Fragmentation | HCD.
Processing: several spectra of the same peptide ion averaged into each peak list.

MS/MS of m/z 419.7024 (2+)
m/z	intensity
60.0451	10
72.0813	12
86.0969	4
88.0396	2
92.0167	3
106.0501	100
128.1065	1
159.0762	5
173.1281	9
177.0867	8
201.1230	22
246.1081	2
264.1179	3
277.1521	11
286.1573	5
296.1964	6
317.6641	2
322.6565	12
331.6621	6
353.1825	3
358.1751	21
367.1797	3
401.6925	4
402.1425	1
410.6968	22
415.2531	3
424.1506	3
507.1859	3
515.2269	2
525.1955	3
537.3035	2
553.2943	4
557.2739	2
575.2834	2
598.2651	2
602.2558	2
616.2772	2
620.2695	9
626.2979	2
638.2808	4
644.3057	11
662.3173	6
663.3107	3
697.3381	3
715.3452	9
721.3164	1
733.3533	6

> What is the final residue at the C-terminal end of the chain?
Residue: serine (S).

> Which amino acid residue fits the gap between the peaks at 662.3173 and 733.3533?
Spacing 71.0360 -> alanine (A), residue mass 71.0371.

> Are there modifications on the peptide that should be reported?
Yes, this peptide has carbamidomethylation on C5.

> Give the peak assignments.
  106.05 y1 +S
  177.09 y2 +A
  264.12 y3 +S
  424.15 y4 +C(+57.02)
  525.20 y5 +T
  638.28 y6 +I
  201.12 b2 +VT
  415.25 b4 +IT
  575.28 b5 +C(+57.02)
  662.32 b6 +S
  733.35 b7 +A
  88.04 y1-H2O
  159.08 y2-H2O
  246.11 y3-H2O
  507.19 y5-H2O
  620.27 y6-H2O
  721.32 y7-H2O
  296.20 b3-H2O
  557.27 b5-H2O
  644.31 b6-H2O
  715.35 b7-H2O
  173.13 a2
  410.70 prec-H2O 2+
  60.05 immonium S
  72.08 immonium V
  86.10 immonium L/I
  663.31 b6 isotope

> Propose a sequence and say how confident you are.
VTITC(+57.02)SAS, very high, 99%